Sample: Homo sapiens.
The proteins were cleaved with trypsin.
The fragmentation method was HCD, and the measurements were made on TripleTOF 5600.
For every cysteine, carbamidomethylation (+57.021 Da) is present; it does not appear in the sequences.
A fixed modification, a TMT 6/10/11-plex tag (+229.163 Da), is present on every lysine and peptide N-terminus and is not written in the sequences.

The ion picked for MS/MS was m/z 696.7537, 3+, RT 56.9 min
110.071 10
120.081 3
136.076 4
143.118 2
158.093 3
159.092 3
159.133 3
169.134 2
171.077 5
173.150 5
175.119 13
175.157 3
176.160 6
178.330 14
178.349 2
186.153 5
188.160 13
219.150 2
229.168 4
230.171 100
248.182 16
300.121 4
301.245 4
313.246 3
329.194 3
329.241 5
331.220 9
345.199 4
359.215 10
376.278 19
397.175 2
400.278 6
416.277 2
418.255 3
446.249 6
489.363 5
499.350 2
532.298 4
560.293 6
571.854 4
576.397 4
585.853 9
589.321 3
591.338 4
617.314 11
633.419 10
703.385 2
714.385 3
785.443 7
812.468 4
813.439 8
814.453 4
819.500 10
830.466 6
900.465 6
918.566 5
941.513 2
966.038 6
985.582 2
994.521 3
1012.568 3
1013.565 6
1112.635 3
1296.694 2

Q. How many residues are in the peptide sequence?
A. Peptide length = 13 residues.

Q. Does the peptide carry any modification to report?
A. No, nothing to report.

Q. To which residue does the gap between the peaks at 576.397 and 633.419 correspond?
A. They sit 57.022 apart, and that matches glycine (G) (residue mass 57.021).

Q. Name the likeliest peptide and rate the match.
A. ESNGPVKVWGSIK
Match probability: 0.99

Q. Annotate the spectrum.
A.
159.092  imm W
230.171  whole tag
331.220  a1+
359.215  b1+
376.278  y1+
418.255  a2+
446.249  b2+
489.363  y2+
532.298  a3+
560.293  b3+
576.397  y3+
585.853  b7++
589.321  a4+
617.314  b4+
633.419  y4+
785.443  a6+
813.439  b6+
819.500  y5+
918.566  y6+

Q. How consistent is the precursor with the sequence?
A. The expected m/z is 696.7522, making the error +2.2 ppm.

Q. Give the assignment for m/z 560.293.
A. m/z: 560.293 | Ion: b3+ | Description: the first 3 residues (ESN), charge 1+